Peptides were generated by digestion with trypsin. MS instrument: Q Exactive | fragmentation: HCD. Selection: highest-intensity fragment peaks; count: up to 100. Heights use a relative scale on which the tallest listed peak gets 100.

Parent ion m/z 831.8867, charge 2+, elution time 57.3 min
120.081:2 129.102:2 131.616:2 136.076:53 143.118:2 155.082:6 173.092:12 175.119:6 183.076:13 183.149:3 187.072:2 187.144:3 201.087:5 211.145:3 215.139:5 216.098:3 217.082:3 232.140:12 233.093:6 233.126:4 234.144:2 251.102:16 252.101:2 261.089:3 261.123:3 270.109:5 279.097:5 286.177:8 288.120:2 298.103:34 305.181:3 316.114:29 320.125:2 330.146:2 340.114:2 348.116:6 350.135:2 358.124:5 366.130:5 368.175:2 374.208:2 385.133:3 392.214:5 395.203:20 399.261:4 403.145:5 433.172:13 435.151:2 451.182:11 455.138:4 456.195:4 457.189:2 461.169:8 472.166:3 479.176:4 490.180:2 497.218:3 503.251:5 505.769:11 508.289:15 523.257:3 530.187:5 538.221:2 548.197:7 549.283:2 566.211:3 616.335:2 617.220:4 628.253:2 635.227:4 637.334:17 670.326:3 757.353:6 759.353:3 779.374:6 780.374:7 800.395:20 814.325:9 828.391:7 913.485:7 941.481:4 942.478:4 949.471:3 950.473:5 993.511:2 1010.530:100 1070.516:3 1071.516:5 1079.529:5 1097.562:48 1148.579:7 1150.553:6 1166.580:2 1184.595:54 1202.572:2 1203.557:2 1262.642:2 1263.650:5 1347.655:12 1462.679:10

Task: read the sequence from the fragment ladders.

Given a precursor m/z of 831.8867 and a charge of 2+, the neutral mass equals 1661.759 Da.

Here is the y series, read from the C-terminus and starting from water plus a proton (19.018):
y1 175.119: +156.101 = R
y2 232.140: +57.021 = G
y3 395.203: +163.063 = Y
y4 508.289: +113.086 = L/I
y5 637.334: +129.045 = E
y6 800.395: +163.061 = Y
y7 913.485: +113.090 = L/I
y8 1010.530: +97.045 = P
y9 1097.562: +87.032 = S
y10 1184.595: +87.033 = S
y11 1347.655: +163.060 = Y
y12 1462.679: +115.024 = D
Step from the final y ion to the whole peptide (MH+): 200.09 = possibly A + E (order not shown)

b ions, from the N-terminus, starting at a proton (1.007):
b2 201.087: +200.080 = possibly A + E (order not shown)
b3 316.114: +115.027 = D
b4 479.176: +163.062 = Y
b5 566.211: +87.035 = S

From these steps alone: <200.080>DYSSPLYELYGR. Mass does not tell L from I, so L stands for either.

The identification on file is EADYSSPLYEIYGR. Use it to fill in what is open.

The gap of 200.080 is EA, calculated 200.080.
Calculated mass 1661.757 Da; observed 1661.759 Da.

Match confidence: almost certain, 99%
Peak labels:
m/z 175.119: y1 +R
m/z 232.140: y2 +G
m/z 395.203: y3 +Y
m/z 508.289: y4 +I
m/z 637.334: y5 +E
m/z 800.395: y6 +Y
m/z 913.485: y7 +L
m/z 1010.530: y8 +P
m/z 505.769: y8++
m/z 1097.562: y9 +S
m/z 549.283: y9++
m/z 1184.595: y10 +S
m/z 1347.655: y11 +Y
m/z 1462.679: y12 +D
m/z 201.087: b2 +EA
m/z 316.114: b3 +D
m/z 479.176: b4 +Y
m/z 566.211: b5 +S
m/z 993.511: y8-NH3
m/z 1166.580: y10-H2O
m/z 183.076: b2-H2O
m/z 298.103: b3-H2O
m/z 461.169: b4-H2O
m/z 548.197: b5-H2O
m/z 635.227: b6-H2O
m/z 173.092: a2
m/z 288.120: a3
m/z 451.182: a4
m/z 183.149: internal PL-CO
m/z 187.072: internal AD
m/z 211.145: internal PL
m/z 233.093: internal YS-H2O
m/z 251.102: internal YS
m/z 279.097: internal DY
m/z 348.116: internal DYS-H2O
m/z 350.135: internal ADY
m/z 366.130: internal DYS
m/z 374.208: internal PLY
m/z 503.251: internal PLYE
m/z 616.335: internal PLYEI
m/z 136.076: Imm-Y
Probably co-isolated: VMHEMGEPYSQMELASFMSASK, 3+, precursor 830.70. Ions: y2 234.144, y3 305.181, b3 368.175, y4 392.214, b4 497.218, y5 523.257, y6 670.326, y7 757.353, b7 814.325, y8 828.391, y9 941.481, y10 1070.516